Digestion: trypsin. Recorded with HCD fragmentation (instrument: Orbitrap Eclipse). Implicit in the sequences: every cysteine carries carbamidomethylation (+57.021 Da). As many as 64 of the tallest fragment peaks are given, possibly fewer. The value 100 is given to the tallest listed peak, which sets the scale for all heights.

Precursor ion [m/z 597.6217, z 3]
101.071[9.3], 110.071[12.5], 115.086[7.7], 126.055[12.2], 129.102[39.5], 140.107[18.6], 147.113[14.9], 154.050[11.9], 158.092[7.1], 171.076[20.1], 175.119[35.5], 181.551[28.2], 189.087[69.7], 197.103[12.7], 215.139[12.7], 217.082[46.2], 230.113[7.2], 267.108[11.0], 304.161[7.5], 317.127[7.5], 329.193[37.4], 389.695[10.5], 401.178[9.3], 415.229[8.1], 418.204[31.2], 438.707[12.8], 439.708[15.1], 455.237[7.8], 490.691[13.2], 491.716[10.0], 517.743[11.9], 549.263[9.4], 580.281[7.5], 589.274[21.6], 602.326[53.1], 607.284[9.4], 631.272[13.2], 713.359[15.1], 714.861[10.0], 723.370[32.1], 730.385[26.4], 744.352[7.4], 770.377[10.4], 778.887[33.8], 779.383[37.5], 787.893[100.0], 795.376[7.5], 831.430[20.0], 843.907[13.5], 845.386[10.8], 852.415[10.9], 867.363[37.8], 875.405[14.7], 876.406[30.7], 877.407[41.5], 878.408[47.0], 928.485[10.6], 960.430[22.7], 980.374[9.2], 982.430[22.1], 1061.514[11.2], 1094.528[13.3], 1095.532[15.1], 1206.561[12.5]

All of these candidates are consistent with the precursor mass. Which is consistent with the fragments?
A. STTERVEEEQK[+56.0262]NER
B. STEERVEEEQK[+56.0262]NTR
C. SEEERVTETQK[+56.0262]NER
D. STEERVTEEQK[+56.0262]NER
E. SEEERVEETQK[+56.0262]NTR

Result: C, SEEERVTETQK[+56.0262]NER. Ion matches (b and y): 8 for A, 5 for B, 14 for C, 8 for D and 7 for E.

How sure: highly likely
Peak annotations: 101.071 immonium Q; 158.092 y1-NH3; 175.119 y1; 189.087 a2; 217.082 b2; 230.113 internal TQ; 304.161 y2; 401.178 y3-NH3; 418.204 y3; 602.326 y4; 631.272 b5; 713.359 y5-NH3; 714.861 y11-NH3++; 723.370 y11++; 730.385 y5; 744.352 b12++; 778.887 y12-H2O++; 779.383 y12-NH3++; 787.893 y12++; 831.430 y6; 843.907 y13-NH3++; 852.415 y13++; 960.430 b8; 1061.514 y8